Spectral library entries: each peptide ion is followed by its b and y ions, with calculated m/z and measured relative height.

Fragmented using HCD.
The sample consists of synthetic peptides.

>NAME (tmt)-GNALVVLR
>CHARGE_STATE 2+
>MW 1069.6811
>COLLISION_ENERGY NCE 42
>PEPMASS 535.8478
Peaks
175.119   92 [y1+]
287.192   9 [b1+]
288.203   10 [y2+]
387.271   7 [y3+]
401.235   16 [b2+]
472.272   63 [b3+]
486.340   6 [y4+]
585.356   100 [b4+]
599.424   5 [y5+]
670.461   5 [y6+]
684.424   74 [b5+]
783.493   21 [b6+]
784.504   10 [y7+]
$$$$

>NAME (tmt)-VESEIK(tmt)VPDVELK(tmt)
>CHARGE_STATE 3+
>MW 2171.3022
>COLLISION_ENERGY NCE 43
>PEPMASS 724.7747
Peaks
329.239   65 [b1+]
376.276   100 [y1+]
458.281   51 [b2+]
465.279   1 [y6++]
489.360   62 [y2+]
545.313   24 [b3+]
572.853   94 [b6++]
618.402   27 [y3+]
622.387   23 [b7++]
674.356   80 [b4+]
693.442   5 [y8++]
717.471   51 [y4+]
728.427   43 [b9++]
749.984   3 [y9++]
777.961   4 [b10++]
787.440   36 [b5+]
814.505   2 [y10++]
832.498   8 [y5+]
842.482   10 [b11++]
858.021   2 [y11++]
899.024   2 [b12++]
922.543   3 [y12++]
929.551   65 [y6+]
1028.619   9 [y7+]
1144.698   7 [b6+]
1243.766   3 [b7+]
$$$$

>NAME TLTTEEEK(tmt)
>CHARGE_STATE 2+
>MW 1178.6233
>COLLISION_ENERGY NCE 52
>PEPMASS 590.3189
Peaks
215.139   61 [b2+]
376.276   100 [y1+]
505.318   55 [y2+]
634.361   33 [y3+]
763.404   15 [y4+]
864.451   6 [y5+]
$$$$

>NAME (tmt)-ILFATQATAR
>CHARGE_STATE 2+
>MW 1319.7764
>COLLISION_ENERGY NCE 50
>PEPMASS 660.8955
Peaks
175.119   99 [y1+]
246.156   21 [y2+]
343.254   100 [b1+]
347.204   7 [y3+]
418.241   8 [y4+]
456.338   72 [b2+]
546.299   3 [y5+]
603.407   44 [b3+]
647.347   3 [y6+]
674.444   25 [b4+]
718.384   4 [y7+]
775.492   6 [b5+]
865.453   3 [y8+]
903.550   1 [b6+]
978.537   3 [y9+]
$$$$

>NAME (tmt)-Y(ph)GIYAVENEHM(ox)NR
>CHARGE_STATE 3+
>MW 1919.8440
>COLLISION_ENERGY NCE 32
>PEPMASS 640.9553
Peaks
175.119   14 [y1+]
287.132   12 [y4++]
289.162   9 [y2+]
351.653   4 [y5++]
408.674   13 [y6++]
436.197   16 [y3+]
473.200   20 [b1+]
522.730   14 [y8++]
530.221   6 [b2+]
558.249   5 [y9++]
573.256   26 [y4+]
643.305   74 [b3+]
702.299   9 [y5+]
743.334   5 [b10++]
806.369   63 [b4+]
816.342   26 [y6+]
877.406   100 [b5+]
945.384   35 [y7+]
976.474   29 [b6+]
1044.453   12 [y8+]
1105.517   9 [b7+]
1348.602   5 [b9+]
$$$$

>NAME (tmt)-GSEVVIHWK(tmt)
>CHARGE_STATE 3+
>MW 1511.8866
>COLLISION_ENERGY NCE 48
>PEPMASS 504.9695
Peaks
287.192   4 [b1+]
350.211   4 [y3++]
374.224   12 [b2+]
376.276   41 [y1+]
476.277   4 [b7++]
503.266   100 [b3+]
562.355   34 [y2+]
602.335   57 [b4+]
699.414   4 [y3+]
701.403   17 [b5+]
814.487   2 [b6+]
$$$$

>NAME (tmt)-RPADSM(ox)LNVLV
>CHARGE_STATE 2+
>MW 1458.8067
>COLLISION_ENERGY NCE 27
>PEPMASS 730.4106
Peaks
231.170   10 [y2+]
330.239   1 [y3+]
386.271   5 [b1+]
452.231   1 [b6++]
508.773   2 [b7++]
565.795   37 [b8++]
615.329   99 [b9++]
669.388   12 [b4+]
671.871   100 [b10++]
791.433   2 [y7+]
1130.583   2 [b8+]
1229.651   5 [b9+]
$$$$

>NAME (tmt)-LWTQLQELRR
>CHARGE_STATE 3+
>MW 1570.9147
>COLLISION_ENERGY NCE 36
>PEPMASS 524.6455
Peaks
166.114   3 [y2++]
175.119   100 [y1+]
222.656   47 [y3++]
287.177   4 [y4++]
331.220   5 [y2+]
343.254   44 [b1+]
351.206   11 [y5++]
407.748   13 [y6++]
444.304   13 [y3+]
471.778   9 [y7++]
522.301   14 [y8++]
529.334   58 [b2+]
573.347   16 [y4+]
615.341   45 [y9++]
630.381   71 [b3+]
699.409   51 [b9++]
701.405   26 [y5+]
758.440   92 [b4+]
814.489   11 [y6+]
871.524   24 [b5+]
942.548   4 [y7+]
999.582   9 [b6+]
1043.596   5 [y8+]
1128.625   15 [b7+]
1229.675   2 [y9+]
1241.709   7 [b8+]
$$$$

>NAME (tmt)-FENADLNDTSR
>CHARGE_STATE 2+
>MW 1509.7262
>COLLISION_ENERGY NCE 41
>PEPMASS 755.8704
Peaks
175.119   67 [y1+]
262.151   16 [y2+]
363.199   100 [y3+]
377.239   33 [b1+]
478.226   9 [y4+]
506.281   37 [b2+]
620.324   38 [b3+]
691.361   18 [b4+]
705.353   65 [y6+]
806.388   98 [b5+]
820.380   7 [y7+]
891.417   7 [y8+]
919.472   11 [b6+]
1005.460   9 [y9+]
1033.515   5 [b7+]
1134.502   7 [y10+]
1148.542   10 [b8+]
$$$$

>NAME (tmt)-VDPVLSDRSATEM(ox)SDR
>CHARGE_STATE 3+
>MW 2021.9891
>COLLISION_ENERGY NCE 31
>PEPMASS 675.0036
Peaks
175.119   52 [y1+]
290.146   3 [y2+]
329.239   9 [b1+]
377.178   4 [y3+]
444.266   100 [b2+]
524.213   5 [y4+]
534.741   22 [y9++]
541.318   6 [b3+]
556.319   7 [b8++]
599.835   2 [b9++]
635.354   6 [b10++]
640.387   25 [b4+]
685.878   4 [b11++]
750.399   20 [b12++]
753.471   8 [b5+]
790.373   69 [y14++]
823.917   5 [b13++]
912.373   6 [y8+]
924.946   27 [b15++]
955.530   19 [b7+]
$$$$

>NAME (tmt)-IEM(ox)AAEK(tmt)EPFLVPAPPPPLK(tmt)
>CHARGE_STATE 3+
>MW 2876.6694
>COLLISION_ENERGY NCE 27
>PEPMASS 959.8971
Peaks
342.236   3 [y4++]
376.276   2 [y1+]
390.763   2 [y5++]
439.289   34 [y6++]
523.334   6 [y8++]
572.868   1 [y9++]
586.413   1 [y3+]
683.465   5 [y4+]
688.878   8 [b8++]
751.471   1 [y12++]
780.518   6 [y5+]
810.939   5 [b10++]
867.481   21 [b11++]
877.571   31 [y6+]
917.015   100 [b12++]
948.608   3 [y7+]
965.542   2 [b13++]
1001.060   22 [b14++]
1045.661   34 [y8+]
1144.729   2 [y9+]
$$$$

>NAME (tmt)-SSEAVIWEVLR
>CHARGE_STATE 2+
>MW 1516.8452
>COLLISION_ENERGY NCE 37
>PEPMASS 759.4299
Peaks
175.119   76 [y1+]
288.203   10 [y2+]
317.202   23 [b1+]
387.271   35 [y3+]
404.234   10 [b2+]
516.314   6 [y4+]
533.277   32 [b3+]
604.314   51 [b4+]
702.393   20 [y5+]
703.382   100 [b5+]
815.477   20 [y6+]
816.466   96 [b6+]
914.546   10 [y7+]
985.583   22 [y8+]
1002.546   19 [b7+]
1114.625   8 [y9+]
1131.588   29 [b8+]
1201.658   18 [y10+]
1230.657   9 [b9+]
1343.741   9 [b10+]
$$$$

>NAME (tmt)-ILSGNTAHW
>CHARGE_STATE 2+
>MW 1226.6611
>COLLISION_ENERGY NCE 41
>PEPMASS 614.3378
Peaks
205.097   5 [y1+]
342.156   37 [y2+]
343.156   4 [y6++]
343.254   54 [b1+]
413.193   3 [y3+]
456.338   47 [b2+]
543.370   34 [b3+]
600.392   40 [b4+]
714.435   100 [b5+]
815.482   69 [b6+]
886.520   28 [b7+]
$$$$